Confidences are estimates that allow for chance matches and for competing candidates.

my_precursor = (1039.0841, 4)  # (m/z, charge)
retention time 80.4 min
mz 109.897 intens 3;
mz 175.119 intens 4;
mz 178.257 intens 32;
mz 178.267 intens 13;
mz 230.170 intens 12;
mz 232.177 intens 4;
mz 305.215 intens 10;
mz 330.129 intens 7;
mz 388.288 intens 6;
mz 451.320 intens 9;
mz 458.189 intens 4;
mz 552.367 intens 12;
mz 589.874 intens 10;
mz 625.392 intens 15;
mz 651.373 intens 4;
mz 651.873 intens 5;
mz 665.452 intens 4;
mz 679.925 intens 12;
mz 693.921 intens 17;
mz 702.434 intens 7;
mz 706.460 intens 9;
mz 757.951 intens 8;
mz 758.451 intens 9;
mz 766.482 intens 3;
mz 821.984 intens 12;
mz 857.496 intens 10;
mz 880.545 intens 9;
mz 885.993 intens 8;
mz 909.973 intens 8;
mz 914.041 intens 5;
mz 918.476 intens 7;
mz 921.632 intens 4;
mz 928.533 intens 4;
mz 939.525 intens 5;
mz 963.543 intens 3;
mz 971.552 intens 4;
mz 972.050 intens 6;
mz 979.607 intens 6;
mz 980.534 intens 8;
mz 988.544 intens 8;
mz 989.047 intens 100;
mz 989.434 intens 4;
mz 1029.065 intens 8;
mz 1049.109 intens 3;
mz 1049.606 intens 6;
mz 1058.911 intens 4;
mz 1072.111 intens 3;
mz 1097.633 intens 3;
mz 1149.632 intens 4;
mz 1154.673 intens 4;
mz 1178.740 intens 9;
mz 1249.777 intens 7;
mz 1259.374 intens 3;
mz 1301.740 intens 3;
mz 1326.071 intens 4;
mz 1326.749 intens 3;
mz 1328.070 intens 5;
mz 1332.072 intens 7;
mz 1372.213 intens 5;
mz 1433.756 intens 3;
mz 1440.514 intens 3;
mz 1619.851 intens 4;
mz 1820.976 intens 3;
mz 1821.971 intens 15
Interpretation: (tmtpro)-K(tmtpro)ALQEAHQQALDDLQAEEDK(tmtpro)VNTLTK(tmtpro)
Conf.: confident, 99%
Other contenders: nothing close
Formula: C156[13C]28H306N40[15N]8O58 | Mass error: -2.4 ppm | Precursor neutral mass: 4152.307 Da | Residues the ladder does not order: K1-L3, Q4-E5, L14-Q15, A16-D19, N22-T23
Interpreted peaks:
305.215 → whole tag
330.129 → internal AEE
451.320 → y1
458.189 → internal QAEE
552.367 → y2
589.874 → b5 2+
625.392 → b6 2+
665.452 → y3
693.921 → b7 2+
706.460 → y7 2+
757.951 → b8 2+
758.451 → b8 2+ 13C
821.984 → b9 2+
857.496 → b10 2+
880.545 → y5
914.041 → b11 2+
921.632 → b3
928.533 → y11 2+
971.552 → b12 2+
972.050 → b12 2+ 13C
979.607 → y6
1029.065 → b13 2+
1049.109 → y13 2+
1049.606 → y13 2+ 13C
1058.911 → b20 3+
1149.632 → b15 2+
1178.740 → b5
1249.777 → b6

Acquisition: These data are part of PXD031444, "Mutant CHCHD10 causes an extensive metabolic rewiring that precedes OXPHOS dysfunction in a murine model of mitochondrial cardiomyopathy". The sample originates from Mus musculus. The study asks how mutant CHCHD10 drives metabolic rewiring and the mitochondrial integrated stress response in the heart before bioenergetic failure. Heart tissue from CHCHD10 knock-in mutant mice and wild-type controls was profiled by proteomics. The peptides result from digestion with trypsin. How were the spectra acquired? On Orbitrap Fusion Lumos, using HCD.